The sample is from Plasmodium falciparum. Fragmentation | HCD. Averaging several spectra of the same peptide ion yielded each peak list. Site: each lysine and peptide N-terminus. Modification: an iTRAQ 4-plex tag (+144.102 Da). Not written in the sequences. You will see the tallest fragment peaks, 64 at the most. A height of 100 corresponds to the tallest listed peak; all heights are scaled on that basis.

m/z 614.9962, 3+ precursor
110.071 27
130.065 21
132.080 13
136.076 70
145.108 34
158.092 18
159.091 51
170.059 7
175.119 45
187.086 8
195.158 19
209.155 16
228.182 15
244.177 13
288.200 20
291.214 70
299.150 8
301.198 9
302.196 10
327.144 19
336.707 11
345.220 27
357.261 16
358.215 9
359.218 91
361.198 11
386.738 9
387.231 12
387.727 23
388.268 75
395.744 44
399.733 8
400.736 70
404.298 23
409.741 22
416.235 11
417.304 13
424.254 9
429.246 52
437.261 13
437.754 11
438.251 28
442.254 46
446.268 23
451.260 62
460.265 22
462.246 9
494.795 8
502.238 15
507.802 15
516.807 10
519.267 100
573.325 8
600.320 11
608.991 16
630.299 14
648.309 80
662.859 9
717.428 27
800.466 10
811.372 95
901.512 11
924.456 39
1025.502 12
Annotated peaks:
ion	m/z
y1 +R	175.119
y2 +W	361.198
y3 +T	462.246
y4 +G	519.267
y5 +E	648.309
y6 +Y	811.372
y7 +L	924.456
y8 +T	1025.502
b1 +K	417.304
b1^2+	209.155
b2^2+ +W	302.196
b3 +N	717.428
b3^2+	359.218
b4^2+ +T	409.741
b5^2+ +T	460.265
b6^2+ +L	516.807
b8^2+ +YE	662.859
y1-17	158.092
y4-17	502.238
y5-18	630.299
b4-18	800.466
b4-18^2+	400.736
b5-18	901.512
b5-18^2+	451.260
b6-18^2+	507.802
p-18^3+	608.991
immonium Y	136.076
immonium W	159.091
whole tag	145.108
Hits:
1. KWNTTLYEGTWR, 99%
Mods: only the fixed ones
Intensity explained: 58%
Residues the ladder does not order: none